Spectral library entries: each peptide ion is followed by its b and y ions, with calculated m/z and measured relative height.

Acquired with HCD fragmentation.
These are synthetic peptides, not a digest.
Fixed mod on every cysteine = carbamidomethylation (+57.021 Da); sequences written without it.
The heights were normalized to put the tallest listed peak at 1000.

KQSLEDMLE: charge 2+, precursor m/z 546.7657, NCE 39
148.060 1000 "y1"
257.161 100 "b2"
261.145 350 "y2"
344.193 50 "b3"
351.177 10 "b6^2+"
457.277 70 "b4"
586.320 140 "b5"
701.346 620 "b6"
832.387 280 "b7"
945.471 20 "b8"

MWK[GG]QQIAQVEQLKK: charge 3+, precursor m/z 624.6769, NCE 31
147.113 240 "y1"
275.208 130 "y2"
318.127 290 "b2"
344.665 160 "b4^2+"
388.292 110 "y3"
408.695 210 "b5^2+"
465.237 70 "b6^2+"
472.282 180 "y8^2+"
516.350 120 "y4"
560.265 210 "b3"
645.393 480 "y5"
656.883 120 "y11^2+"
744.461 590 "y6"
777.952 950 "y12^2+"
816.382 410 "b5"
870.991 260 "y13^2+"
872.520 550 "y7"
943.557 1000 "y8"
1056.641 250 "y9"
1184.700 120 "y10"

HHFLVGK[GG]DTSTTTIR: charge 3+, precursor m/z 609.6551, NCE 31
175.119 190 "y1"
275.125 480 "b2"
389.251 80 "y3"
422.194 210 "b3"
467.256 150 "b7^2+"
490.298 200 "y4"
524.770 90 "b8^2+"
535.278 350 "b4"
568.799 180 "y9^2+"
591.346 390 "y5"
597.310 300 "y10^2+"
634.346 540 "b5"
646.844 180 "y11^2+"
678.378 750 "y6"
691.367 200 "b6"
776.920 100 "y13^2+"
779.426 750 "y7"
894.453 1000 "y8"
1193.612 170 "y10"

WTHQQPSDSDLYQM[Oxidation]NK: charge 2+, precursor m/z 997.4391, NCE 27
408.191 56 "y3"
425.193 222 "b3"
536.250 111 "y4"
553.252 278 "b4"
681.310 722 "b5"
699.313 167 "y5"
812.397 56 "y6"
853.876 889 "y14^2+"
904.399 167 "y15^2+"
980.422 222 "b8"
1014.456 167 "y8"
1182.481 111 "b10"
1295.565 167 "b11"
1313.568 1000 "y11"
1441.626 222 "y12"
1458.628 111 "b12"
1569.685 56 "y13"

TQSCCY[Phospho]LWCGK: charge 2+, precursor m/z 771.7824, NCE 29
147.113 90 "y1"
204.134 190 "y2"
230.114 540 "b2"
317.146 90 "b3"
364.165 360 "y3"
477.176 10 "b4"
533.698 20 "y7^2+"
550.244 320 "y4"
613.713 80 "y8^2+"
657.229 110 "y9^2+"
663.328 150 "y5"
721.259 20 "y10^2+"
880.237 20 "b6"
906.358 170 "y6"
993.321 20 "b7"
1066.389 290 "y7"
1226.419 350 "y8"
1313.451 1000 "y9"

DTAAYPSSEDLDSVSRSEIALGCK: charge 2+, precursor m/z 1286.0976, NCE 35
147.113 90 "y1"
217.082 100 "b2"
288.119 570 "b3"
307.143 190 "y2"
359.156 1000 "b4"
364.165 410 "y3"
477.249 200 "y4"
522.219 120 "b5"
548.286 330 "y5"
653.843 50 "y12^2+"
661.370 90 "y6"
790.413 30 "y7"
976.965 40 "y18^2+"
1025.491 810 "y19^2+"
1107.023 200 "y20^2+"
1120.578 90 "y10"
1142.542 50 "y21^2+"
1306.678 200 "y12"

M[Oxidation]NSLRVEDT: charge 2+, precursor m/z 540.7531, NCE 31
120.066 740 "y1"
235.092 300 "y2"
262.086 470 "b2"
349.118 120 "b3"
618.303 150 "b5"
619.305 400 "y5"
732.389 420 "y6"
819.421 1000 "y7"
846.414 230 "b7"
933.464 490 "y8"
961.441 170 "b8"

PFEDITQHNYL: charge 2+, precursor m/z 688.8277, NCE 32
132.102 70 "y1"
245.128 1000 "b2"
295.165 120 "y2"
374.171 490 "b3"
409.208 60 "y3"
484.727 360 "b8^2+"
489.198 870 "b4"
541.749 950 "b9^2+"
546.267 690 "y4"
602.282 190 "b5"
623.280 200 "b10^2+"
674.326 110 "y5"
703.330 50 "b6"
775.373 380 "y6"
831.388 180 "b7"
888.457 200 "y7"
968.447 170 "b8"
1003.484 340 "y8"
1082.490 120 "b9"
1132.527 550 "y9"
1279.595 460 "y10"

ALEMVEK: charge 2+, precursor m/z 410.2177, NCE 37
147.113 722 "y1"
185.128 500 "b2"
276.155 1000 "y2"
375.224 611 "y3"
506.264 417 "y4"
635.307 500 "y5"
748.391 83 "y6"